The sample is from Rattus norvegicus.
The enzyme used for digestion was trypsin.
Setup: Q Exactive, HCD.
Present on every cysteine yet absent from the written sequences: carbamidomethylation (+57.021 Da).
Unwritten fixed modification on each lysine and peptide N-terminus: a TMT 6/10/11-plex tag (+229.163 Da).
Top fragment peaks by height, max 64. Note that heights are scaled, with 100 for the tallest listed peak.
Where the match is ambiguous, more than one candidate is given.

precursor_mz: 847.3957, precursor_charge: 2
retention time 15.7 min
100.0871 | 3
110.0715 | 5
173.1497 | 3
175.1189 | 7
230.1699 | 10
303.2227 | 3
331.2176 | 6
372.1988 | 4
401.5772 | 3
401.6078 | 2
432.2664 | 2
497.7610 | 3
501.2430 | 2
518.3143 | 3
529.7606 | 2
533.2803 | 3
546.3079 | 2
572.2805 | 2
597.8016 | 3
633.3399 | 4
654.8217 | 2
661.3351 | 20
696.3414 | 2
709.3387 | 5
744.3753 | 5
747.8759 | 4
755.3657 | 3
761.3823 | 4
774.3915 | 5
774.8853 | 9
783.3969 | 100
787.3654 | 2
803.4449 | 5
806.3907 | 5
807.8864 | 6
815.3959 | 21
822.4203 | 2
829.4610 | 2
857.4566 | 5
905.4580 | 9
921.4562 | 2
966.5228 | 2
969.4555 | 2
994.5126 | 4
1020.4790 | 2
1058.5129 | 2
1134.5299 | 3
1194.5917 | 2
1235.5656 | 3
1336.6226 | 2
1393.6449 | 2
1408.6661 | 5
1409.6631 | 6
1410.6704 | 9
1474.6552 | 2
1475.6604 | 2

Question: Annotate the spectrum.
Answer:
* 175.1189 = y1
* 331.2176 = b1
* 432.2664 = b2
* 546.3079 = b3
* 661.3351 = b4
* 921.4562 = b6
* 1058.5129 = b7
* 529.7606 = b7++
* 372.1988 = y3-CH4SO
* 501.2430 = y4-CH4SO
* 572.2805 = y5-CH4SO
* 709.3387 = y6-CH4SO
* 822.4203 = y7-CH4SO
* 969.4555 = y8-CH4SO
* 744.3753 = b5-CH4SO
* 857.4566 = b6-CH4SO
* 994.5126 = b7-CH4SO
* 1194.5917 = b9-CH4SO
* 303.2227 = a1
* 518.3143 = a3
* 633.3399 = a4
* 815.3959 = precursor-CH4SO++
* 110.0715 = immonium H
* 230.1699 = tag ion

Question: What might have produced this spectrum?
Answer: TTNDM[+15.9949]IHAENM[+15.9949]R (high)

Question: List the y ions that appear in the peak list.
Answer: y1.

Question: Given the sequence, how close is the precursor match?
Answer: The calculated m/z is 847.3954, so the error is +0.4 ppm.